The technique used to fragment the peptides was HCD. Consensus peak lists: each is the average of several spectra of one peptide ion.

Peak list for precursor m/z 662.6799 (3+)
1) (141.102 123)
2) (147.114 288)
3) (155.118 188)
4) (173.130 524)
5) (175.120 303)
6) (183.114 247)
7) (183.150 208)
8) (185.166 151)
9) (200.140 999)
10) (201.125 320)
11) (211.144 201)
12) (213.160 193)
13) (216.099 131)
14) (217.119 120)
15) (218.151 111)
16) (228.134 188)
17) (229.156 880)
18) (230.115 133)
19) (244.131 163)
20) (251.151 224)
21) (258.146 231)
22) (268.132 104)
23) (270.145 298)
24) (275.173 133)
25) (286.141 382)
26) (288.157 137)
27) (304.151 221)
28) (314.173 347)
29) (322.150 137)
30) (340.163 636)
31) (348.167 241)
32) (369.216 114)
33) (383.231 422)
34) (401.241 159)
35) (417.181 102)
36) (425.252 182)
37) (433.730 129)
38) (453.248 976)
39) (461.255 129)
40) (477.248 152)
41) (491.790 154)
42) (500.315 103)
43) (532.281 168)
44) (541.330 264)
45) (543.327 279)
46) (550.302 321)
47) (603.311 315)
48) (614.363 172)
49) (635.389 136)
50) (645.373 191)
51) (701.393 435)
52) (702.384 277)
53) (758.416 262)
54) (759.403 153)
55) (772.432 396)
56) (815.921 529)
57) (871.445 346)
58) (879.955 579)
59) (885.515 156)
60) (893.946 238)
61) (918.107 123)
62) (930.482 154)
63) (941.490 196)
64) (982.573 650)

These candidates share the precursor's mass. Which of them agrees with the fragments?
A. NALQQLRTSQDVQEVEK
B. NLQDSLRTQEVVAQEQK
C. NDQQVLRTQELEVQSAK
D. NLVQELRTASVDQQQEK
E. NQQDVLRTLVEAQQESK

B, peptide NLQDSLRTQEVVAQEQK. In terms of matched b and y ions, the counts are 1 for A, 10 for B, 4 for C, 4 for D and 2 for E.

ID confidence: confident
Fragment ions:
147.114  y1
200.140  a2
228.134  b2
258.146  y2-NH3
275.173  y2
532.281  y4
603.311  y5
702.384  y6
758.416  y13^2
815.921  y14^2
871.445  y15-NH3^2
879.955  y15^2
930.482  y8